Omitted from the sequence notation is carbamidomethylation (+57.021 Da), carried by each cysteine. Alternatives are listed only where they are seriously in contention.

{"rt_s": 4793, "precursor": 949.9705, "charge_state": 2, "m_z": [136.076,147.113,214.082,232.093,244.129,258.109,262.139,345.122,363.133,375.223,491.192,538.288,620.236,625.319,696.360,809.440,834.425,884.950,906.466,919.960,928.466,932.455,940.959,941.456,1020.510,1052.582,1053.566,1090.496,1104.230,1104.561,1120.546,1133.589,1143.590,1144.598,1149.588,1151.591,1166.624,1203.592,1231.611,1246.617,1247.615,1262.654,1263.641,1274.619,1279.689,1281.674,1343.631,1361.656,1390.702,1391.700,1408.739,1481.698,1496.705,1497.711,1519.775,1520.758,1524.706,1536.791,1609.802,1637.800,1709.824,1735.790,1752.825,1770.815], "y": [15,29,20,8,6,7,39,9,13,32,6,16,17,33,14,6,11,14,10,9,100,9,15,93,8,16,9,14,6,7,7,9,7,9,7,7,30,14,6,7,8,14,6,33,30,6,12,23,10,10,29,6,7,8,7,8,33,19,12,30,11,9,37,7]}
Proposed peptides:
- [Carbamyl]-STMQELNSRLASYLDK	high
Molecular formula: C79H131N23O29S
Theoretical neutral mass: 1897.9204 Da
Bond coverage: 14 of 15
Protein: Keratin, type I cytoskeletal 9 (KRT9, P35527)
Location: 155-170
Species: Homo sapiens
Precursor neutral mass: 1897.926 Da
Order not shown by the fragments: S8-R9
Ion assignments: [(147.11, "y1"), (262.14, "y2"), (375.22, "y3"), (538.29, "y4"), (625.32, "y5"), (696.36, "y6"), (809.44, "y7"), (1052.58, "y9"), (1166.62, "y10"), (1279.69, "y11"), (1408.74, "y12"), (1536.79, "y13"), (834.43, "y14 2+"), (884.95, "y15 2+"), (232.09, "b2"), (363.13, "b3"), (491.19, "b4"), (620.24, "b5"), (1090.50, "b9"), (1203.59, "b10"), (1274.62, "b11"), (1361.66, "b12"), (1524.71, "b13"), (1637.80, "b14"), (1752.83, "b15"), (244.13, "y2-H2O"), (1149.59, "y10-NH3"), (1519.78, "y13-NH3"), (214.08, "b2-H2O"), (345.12, "b3-H2O"), (1343.63, "b12-H2O"), (1735.79, "b15-NH3"), (1246.62, "a11"), (1609.80, "a14"), (940.96, "precursor-H2O 2+"), (941.46, "precursor-NH3 2+"), (258.11, "internal QE"), (136.08, "Y immonium"), (1247.62, "a11 iso1")]

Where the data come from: Biological source: Homo sapiens. Conditions of this sample: strain: U2OS; treatment: hydroxyurea; time: 24 h; extract: His10-SUMO-2 conjugate purification (denaturing). For digestion, trypsin was used. Fragmentation type: HCD.